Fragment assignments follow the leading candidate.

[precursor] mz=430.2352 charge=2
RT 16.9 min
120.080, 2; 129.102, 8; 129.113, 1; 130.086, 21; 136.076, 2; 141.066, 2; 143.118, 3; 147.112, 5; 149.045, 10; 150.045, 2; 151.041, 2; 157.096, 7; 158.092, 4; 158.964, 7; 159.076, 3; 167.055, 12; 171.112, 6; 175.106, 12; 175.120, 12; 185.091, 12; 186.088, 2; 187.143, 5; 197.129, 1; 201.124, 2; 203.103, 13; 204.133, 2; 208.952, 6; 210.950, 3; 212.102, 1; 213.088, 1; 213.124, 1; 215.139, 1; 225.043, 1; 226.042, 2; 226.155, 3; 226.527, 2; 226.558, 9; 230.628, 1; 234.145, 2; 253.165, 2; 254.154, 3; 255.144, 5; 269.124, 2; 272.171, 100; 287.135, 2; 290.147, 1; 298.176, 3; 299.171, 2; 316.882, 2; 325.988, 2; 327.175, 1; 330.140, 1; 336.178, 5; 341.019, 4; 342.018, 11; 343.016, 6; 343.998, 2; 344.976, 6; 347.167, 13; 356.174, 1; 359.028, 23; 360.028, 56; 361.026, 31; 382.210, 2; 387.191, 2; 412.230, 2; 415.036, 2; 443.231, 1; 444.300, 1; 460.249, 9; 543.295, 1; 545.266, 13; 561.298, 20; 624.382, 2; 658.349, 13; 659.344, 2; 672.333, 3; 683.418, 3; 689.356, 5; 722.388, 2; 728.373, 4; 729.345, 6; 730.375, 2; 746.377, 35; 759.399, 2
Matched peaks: 175.120 y1 | 290.147 y2 | 347.167 y3 | 460.249 y4 | 230.628 y4^2 | 561.298 y5 | 689.356 y6 | 746.377 y7 | 171.112 b2 | 299.171 b3 | 158.092 y1-NH3 | 330.140 y3-NH3 | 672.333 y6-NH3 | 336.178 y6-H2O^2 | 728.373 y7-H2O | 729.345 y7-NH3 | 382.210 b4-H2O | 143.118 a2 | 269.124 int. GQT-H2O | 287.135 int. GQT | 129.113 imm R
Shortlist:
1) IGQTIGDR [leaning]
2) LGQTIGDR [doubtful]
Leucine and isoleucine cannot be told apart here.
Observed mass: 858.456 Da

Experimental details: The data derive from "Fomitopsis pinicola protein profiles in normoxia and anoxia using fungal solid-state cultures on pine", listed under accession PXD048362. Organism(s): Fomitopsis pinicola. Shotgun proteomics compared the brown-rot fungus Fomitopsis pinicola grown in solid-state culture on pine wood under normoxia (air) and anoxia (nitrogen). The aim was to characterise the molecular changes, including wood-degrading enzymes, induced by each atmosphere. Proteins run briefly into SDS-PAGE, excised as a single band, trypsin digested; peptides analysed by LC-MS/MS on an Orbitrap (Q-Exactive HF / Exploris 480). Peptides were produced with trypsin as the protease. The mass spectrometer used for acquisition was Orbitrap Exploris 480.